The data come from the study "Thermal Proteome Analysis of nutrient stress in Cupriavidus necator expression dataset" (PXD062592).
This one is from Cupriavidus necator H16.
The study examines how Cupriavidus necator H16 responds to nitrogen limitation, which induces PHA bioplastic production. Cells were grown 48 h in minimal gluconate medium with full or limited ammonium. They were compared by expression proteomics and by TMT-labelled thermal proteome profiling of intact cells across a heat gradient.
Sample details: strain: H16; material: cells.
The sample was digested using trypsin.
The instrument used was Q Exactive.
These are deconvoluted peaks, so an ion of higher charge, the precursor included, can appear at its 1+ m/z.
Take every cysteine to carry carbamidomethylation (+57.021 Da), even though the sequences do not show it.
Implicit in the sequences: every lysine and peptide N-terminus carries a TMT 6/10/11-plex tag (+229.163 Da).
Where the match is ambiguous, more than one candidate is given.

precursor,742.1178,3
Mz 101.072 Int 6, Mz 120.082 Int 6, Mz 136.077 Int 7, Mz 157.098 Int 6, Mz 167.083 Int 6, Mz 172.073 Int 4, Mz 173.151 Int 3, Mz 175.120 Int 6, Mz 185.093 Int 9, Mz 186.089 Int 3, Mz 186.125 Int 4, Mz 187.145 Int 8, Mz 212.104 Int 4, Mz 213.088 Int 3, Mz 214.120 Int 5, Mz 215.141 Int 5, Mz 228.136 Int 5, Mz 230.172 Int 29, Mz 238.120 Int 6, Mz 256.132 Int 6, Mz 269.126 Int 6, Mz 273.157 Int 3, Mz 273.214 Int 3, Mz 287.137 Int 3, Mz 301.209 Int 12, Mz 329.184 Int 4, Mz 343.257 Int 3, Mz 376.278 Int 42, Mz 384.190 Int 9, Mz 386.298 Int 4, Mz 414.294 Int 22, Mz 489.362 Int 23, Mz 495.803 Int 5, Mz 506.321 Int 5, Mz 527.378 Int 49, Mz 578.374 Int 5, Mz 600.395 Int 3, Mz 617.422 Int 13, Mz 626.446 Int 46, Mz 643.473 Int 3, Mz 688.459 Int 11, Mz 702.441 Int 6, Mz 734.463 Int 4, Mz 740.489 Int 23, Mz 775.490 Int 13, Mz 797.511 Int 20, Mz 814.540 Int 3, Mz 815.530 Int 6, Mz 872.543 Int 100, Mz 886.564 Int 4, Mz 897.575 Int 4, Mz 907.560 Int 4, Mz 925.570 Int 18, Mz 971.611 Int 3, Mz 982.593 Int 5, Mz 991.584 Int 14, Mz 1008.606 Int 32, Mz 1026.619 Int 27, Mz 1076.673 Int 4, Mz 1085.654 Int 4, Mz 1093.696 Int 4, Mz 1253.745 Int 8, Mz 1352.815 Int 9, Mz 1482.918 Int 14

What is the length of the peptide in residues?
The peptide has 17 residues.

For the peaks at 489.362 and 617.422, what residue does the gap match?
A residue mass of 128.059, that of glutamine (Q), matches the observed gap of 128.060.

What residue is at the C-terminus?
Lysine (K)

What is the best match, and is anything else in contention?
1. AILVNGQTLNVPSAQIK, high, 99%

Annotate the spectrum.
101.072: immonium Q
157.098: int PS-CO
167.083: int PS-H2O
172.073: int NG
185.093: int PS
186.089: int GQ
186.125: int VN-CO
187.145: int TL-CO
214.120: int VN
215.141: int TL
228.136: int LN
230.172: intact tag
238.120: int PSA-H2O
256.132: int PSA
269.126: int GQT-H2O
273.214: a1+
287.137: int GQT
301.209: b1+
329.184: int TLN
376.278: y1+
384.190: int PSAQ
386.298: a2+
414.294: b2+
489.362: y2+
527.378: b3+
600.395: y3-NH3+
617.422: y3+
626.446: b4+
688.459: y4+
740.489: b5+
775.490: y5+
797.511: b6+
872.543: y6+
897.575: a7+
907.560: b7-H2O+
925.570: b7+
971.611: y7+
1008.606: b8-H2O+
1026.619: b8+
1085.654: y8+
1253.745: b10+
1352.815: b11+

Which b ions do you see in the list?
b1, b2, b3, b4, b5, b6, b7, b8, b10 and b11.